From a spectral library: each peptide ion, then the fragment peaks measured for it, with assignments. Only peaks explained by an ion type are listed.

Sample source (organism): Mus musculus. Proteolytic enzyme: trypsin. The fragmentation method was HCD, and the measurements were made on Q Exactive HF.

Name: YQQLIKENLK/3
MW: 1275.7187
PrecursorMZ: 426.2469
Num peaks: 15
129.102 29 y1-H2O
130.086 12 y1-NH3
136.076 100 Imm-Y
147.113 16 y1
260.197 4 y2
292.128 4 b2
371.229 3 int(IKE)
374.239 7 y3
420.187 4 b3
484.794 5 y8-NH3^2
503.279 5 y4
548.328 6 y9-H2O^2
548.826 9 y9-NH3^2
631.376 10 y5
744.460 5 y6
Estimated confidence: 0.99